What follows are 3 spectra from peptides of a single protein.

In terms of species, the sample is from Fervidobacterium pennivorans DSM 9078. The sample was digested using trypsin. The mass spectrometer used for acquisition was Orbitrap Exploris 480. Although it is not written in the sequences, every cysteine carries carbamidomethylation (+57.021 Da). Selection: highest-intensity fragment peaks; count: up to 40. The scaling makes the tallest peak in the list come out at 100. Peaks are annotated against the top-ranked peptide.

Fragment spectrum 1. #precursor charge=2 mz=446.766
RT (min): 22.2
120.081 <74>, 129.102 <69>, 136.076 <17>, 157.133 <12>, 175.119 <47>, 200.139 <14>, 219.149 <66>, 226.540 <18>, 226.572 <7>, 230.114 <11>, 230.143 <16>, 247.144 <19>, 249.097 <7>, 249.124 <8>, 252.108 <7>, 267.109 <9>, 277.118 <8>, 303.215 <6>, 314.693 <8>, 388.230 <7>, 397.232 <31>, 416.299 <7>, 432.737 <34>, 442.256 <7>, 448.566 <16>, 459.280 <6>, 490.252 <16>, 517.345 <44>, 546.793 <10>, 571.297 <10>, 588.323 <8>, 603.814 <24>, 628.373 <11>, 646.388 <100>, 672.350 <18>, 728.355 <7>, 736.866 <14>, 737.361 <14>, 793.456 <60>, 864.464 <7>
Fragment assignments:
m/z 175.119: y1
m/z 303.215: y2
m/z 416.299: y3
m/z 517.345: y4
m/z 646.388: y5
m/z 793.456: y6
m/z 397.232: y6^2+
m/z 247.144: b2
m/z 628.373: y5-H2O
m/z 314.693: y5-H2O^2+
m/z 388.230: y6-H2O^2+
m/z 219.149: a2
m/z 249.124: int. FE-CO
m/z 277.118: int. FE
m/z 120.081: imm. F
Plausible peptides: {"VFETIKR": 0.99}

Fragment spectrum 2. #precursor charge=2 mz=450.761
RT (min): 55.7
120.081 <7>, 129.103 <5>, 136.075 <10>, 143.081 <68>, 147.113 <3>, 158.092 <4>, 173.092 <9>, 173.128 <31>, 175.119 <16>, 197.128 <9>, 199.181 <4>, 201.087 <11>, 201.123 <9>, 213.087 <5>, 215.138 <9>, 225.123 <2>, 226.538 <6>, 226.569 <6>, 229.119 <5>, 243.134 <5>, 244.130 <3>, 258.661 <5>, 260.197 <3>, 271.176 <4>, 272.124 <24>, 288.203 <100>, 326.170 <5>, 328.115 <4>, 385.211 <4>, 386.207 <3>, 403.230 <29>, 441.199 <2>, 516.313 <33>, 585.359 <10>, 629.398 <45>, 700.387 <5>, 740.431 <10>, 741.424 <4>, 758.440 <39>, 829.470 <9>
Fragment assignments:
m/z 175.119: y1
m/z 288.203: y2
m/z 403.230: y3
m/z 516.313: y4
m/z 258.661: y4^2+
m/z 629.398: y5
m/z 758.440: y6
m/z 829.470: y7
m/z 143.081: b2
m/z 272.124: b3
m/z 385.211: b4
m/z 158.092: y1-NH3
m/z 271.176: y2-NH3
m/z 386.207: y3-NH3
m/z 740.431: y6-H2O
m/z 244.130: a3
m/z 173.092: int. AE-CO
m/z 201.087: int. AE
m/z 201.123: int. ID-CO
m/z 215.138: int. EL-CO
m/z 225.123: int. EL-H2O
m/z 229.119: int. ID
m/z 243.134: int. EL
Plausible peptides: {"AAELIDLR": 0.99}

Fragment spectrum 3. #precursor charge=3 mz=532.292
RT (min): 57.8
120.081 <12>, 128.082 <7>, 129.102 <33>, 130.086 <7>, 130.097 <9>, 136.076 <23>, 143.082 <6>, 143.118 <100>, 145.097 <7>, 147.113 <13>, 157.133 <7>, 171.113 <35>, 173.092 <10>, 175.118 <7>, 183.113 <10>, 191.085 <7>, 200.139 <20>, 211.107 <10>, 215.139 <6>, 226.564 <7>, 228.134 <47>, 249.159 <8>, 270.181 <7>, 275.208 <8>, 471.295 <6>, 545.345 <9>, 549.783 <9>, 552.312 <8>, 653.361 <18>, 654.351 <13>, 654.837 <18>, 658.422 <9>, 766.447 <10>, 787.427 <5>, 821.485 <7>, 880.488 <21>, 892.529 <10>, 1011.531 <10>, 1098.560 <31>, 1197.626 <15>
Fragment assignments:
m/z 147.113: y1
m/z 275.208: y2
m/z 552.312: y4
m/z 653.361: y5
m/z 766.447: y6
m/z 880.488: y7
m/z 1011.531: y8
m/z 1098.560: y9
m/z 549.783: y9^2+
m/z 1197.626: y10
m/z 171.113: b2
m/z 270.181: b3
m/z 129.102: y1-H2O
m/z 130.086: y1-NH3
m/z 654.837: y11-NH3^2+
m/z 143.118: a2
m/z 200.139: int. VQ-CO
m/z 215.139: int. LT
m/z 228.134: int. VQ
m/z 136.076: imm. Y
Plausible peptides: {"GIVQVSMNLTNYKK": 0.99}

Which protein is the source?
glutamate formimidoyltransferase (Ferpe_1011, H9UC77).

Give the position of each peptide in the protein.
AAELIDLR (68-75), GIVQVSMNLTNYKK (224-237), VFETIKR (243-249).

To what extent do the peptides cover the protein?
They cover 29 of 304 residues (10%).